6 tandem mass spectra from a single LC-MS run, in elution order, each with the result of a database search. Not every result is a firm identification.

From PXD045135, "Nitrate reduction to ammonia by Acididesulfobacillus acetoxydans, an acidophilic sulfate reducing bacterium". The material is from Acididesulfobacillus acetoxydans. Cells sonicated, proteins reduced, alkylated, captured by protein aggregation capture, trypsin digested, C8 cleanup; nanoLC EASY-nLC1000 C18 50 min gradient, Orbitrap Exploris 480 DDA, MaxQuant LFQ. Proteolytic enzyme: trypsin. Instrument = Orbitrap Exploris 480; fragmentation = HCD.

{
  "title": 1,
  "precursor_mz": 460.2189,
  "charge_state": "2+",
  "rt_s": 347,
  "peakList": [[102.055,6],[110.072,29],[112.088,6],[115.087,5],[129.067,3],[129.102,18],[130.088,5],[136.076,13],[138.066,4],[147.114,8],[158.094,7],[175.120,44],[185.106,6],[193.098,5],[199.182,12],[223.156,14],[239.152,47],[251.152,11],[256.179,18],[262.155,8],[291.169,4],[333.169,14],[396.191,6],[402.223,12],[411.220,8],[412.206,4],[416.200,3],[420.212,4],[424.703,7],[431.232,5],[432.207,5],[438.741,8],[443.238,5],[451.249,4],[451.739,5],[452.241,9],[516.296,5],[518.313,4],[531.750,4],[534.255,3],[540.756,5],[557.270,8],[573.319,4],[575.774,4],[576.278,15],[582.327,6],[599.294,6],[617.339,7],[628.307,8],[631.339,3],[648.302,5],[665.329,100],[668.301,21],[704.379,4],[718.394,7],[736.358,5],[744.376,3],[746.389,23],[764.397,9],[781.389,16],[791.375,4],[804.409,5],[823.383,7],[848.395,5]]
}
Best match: AGYAHESGK
Match confidence: probable
Also possible: none
Calculated mass: 918.4195 Da | Intensity explained: 19% | Backbone bonds with an ion: 7 of 8 | Precursor neutral mass: 918.423 Da | Cleavage: one end was not made by the enzyme | Order not fixed by the main ion series: S7-G8
Ions assigned: 147.11: y1, 291.17: y3, 420.21: y4, 557.27: y5, 628.31: y6, 791.38: y7, 396.19: y7++, 848.40: y8, 424.70: y8++, 129.07: b2, 129.10: y1-H2O, 130.09: y1-NH3, 102.06: imm E, 110.07: imm H, 136.08: imm Y

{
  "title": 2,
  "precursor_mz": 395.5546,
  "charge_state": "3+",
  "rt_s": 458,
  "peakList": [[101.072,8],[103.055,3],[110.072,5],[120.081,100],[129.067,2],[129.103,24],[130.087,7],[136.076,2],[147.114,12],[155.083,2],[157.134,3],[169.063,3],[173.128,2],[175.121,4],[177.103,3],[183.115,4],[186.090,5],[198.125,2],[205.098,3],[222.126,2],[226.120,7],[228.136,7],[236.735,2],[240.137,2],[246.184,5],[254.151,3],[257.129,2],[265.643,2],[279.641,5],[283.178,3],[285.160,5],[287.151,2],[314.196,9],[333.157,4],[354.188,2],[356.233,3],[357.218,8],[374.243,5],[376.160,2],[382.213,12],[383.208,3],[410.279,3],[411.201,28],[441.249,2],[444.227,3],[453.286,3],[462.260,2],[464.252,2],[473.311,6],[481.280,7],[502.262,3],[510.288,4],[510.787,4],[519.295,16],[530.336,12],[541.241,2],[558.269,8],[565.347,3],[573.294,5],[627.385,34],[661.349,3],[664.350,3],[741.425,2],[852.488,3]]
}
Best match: FGQKN(-17.03)PGVQVK
Match confidence: uncertain
Also possible: FGQ(-17.03)KNPGVQVK [outside chance]
Too few site-determining ions to place the modification firmly.
Precursor neutral mass: 1183.642 Da
Ions assigned, taking the likeliest candidate: 147.11: y1, 246.18: y2, 374.24: y3, 473.31: y4, 530.34: y5, 627.39: y6, 314.20: y6++, 852.49: y8, 519.30: y10++, 205.10: b2, 333.16: b3, 558.27: b5, 279.64: b5++, 129.10: y1-H2O, 130.09: y1-NH3, 356.23: y3-H2O, 357.22: y3-NH3, 354.19: y7-NH3++, 510.79: y10-NH3++, 444.23: b4-NH3, 222.13: b4-H2O++, 541.24: b5-NH3, 177.10: a2, 155.08: internal-PG, 186.09: internal-GQ, 198.13: internal-KN(-17.03)-CO, 226.12: internal-KN(-17.03), 228.14: internal-VQ, 254.15: internal-PGV, 285.16: internal-GVQ, 382.21: internal-PGVQ, 411.20: internal-GQKN(-17.03), 481.28: internal-PGVQV, 101.07: imm Q, 120.08: imm F

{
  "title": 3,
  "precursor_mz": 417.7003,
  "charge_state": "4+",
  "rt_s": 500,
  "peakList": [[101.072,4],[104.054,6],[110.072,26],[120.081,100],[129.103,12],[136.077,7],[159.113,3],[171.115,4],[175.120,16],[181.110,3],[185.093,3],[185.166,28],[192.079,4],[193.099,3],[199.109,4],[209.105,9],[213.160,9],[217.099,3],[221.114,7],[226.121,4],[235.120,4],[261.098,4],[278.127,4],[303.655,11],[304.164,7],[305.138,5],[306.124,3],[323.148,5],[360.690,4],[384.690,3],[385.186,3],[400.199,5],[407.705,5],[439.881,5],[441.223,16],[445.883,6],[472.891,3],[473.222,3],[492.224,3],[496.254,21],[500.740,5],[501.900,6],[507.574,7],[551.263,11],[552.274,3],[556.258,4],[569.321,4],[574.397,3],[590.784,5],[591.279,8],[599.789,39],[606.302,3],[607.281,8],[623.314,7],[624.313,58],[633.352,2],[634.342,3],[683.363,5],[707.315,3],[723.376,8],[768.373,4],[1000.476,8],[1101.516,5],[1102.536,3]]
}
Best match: FNAHPTGEMNKHER
Match confidence: secure
Also possible: none
Calculated mass: 1666.7634 Da | Intensity explained: 55% | Backbone bonds with an ion: 11 of 13 | Precursor neutral mass: 1666.772 Da | Cleavage: one end was not made by the enzyme | Order not fixed by the main ion series: N2-A3, G7-E8
Ions assigned: 175.12: y1, 304.16: y2, 441.22: y3, 221.11: y3++, 569.32: y4, 683.36: y5, 407.71: y6++, 1000.48: y8, 500.74: y8++, 1101.52: y9, 551.26: y9++, 599.79: y10++, 400.20: y10+++, 445.88: y11+++, 507.57: y13+++, 492.22: y8-NH3++, 590.78: y10-H2O++, 591.28: y10-NH3++, 171.12: internal-PT-CO, 181.11: internal-AH-CO, 199.11: internal-PT, 209.11: internal-AH, 235.12: internal-HP, 323.15: internal-NAH, 104.05: imm M, 110.07: imm H, 120.08: imm F

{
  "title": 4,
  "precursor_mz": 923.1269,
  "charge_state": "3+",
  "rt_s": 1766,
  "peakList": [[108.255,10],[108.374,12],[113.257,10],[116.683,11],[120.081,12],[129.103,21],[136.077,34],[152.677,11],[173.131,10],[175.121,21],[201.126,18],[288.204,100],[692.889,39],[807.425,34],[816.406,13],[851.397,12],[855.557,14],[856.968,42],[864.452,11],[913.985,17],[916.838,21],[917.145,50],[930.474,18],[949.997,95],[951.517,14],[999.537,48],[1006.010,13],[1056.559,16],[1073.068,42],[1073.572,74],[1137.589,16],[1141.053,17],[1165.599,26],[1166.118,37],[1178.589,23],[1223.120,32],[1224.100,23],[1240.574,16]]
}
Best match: GTYDGQFVWVNDKANDRIGQVDLR via the M+1 peak
Match confidence: uncertain
Also possible: GTYDGQ(+0.98)FVWVNDKANDRIGQVDLR [outside chance]
A deamidated peptide is hard to tell from a heavier isotope of the unmodified one.
Precursor neutral mass: 2766.359 Da (M+1 peak)
Ions assigned, taking the likeliest candidate: 175.12: y1, 288.20: y2, 692.89: y12++, 807.43: y14++, 856.97: y15++, 950.00: y16++, 999.54: y17++, 1073.07: y18++, 1165.60: y20++, 1223.12: y21++, 120.08: imm F, 136.08: imm Y, 1073.57: y18++ iso1

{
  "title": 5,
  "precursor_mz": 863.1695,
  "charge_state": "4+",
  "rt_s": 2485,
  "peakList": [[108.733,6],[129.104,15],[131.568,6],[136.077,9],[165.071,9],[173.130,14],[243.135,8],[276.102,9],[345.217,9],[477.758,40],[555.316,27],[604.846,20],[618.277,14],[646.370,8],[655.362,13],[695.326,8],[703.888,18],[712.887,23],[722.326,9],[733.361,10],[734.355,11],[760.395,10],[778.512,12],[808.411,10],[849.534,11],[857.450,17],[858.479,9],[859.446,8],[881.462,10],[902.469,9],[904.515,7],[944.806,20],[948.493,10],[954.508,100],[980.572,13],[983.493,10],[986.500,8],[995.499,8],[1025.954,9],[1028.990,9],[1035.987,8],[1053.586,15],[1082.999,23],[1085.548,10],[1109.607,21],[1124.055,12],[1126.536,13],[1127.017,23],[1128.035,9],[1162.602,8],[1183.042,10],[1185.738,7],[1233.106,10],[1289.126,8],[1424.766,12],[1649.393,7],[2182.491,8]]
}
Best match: M(+15.99)QWGVPGTLVLSPIYTSSAPDSLNFSSSGAPTK and a potassium ion in place of a proton (+37.956 Da), position not fixed by the fragments
Match confidence: outside chance
Also possible: none
Precursor neutral mass: 3448.649 Da
Ions assigned: 345.22: y3, 734.36: y8, 995.50: y10, 1083.00: y21++, 1183.04: y23++, 1289.13: y25++, 276.10: b2, 618.28: b5, 1085.55: b10, 129.10: y1-H2O, 1025.95: y20-NH3++, 136.08: imm Y

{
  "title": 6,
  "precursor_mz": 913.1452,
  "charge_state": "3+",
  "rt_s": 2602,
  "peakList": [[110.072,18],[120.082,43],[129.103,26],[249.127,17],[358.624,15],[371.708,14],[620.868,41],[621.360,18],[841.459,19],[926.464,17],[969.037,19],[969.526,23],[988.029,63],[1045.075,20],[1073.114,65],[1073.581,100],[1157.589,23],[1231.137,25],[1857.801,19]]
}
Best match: FEDSIGIFPEFVDGN(+0.98)GVLRLPTTGR
Match confidence: outside chance
Also possible: FEDSIGIFPEFVDGNGVLRLPTTGR via the M+1 peak [outside chance]
A deamidated peptide is hard to tell from a heavier isotope of the unmodified one.
Precursor neutral mass: 2736.414 Da
Ions assigned, taking the likeliest candidate: 621.36: y12++, 1045.08: y19++, 1073.58: y20++, 1231.14: y23++, 249.13: a2, 120.08: imm F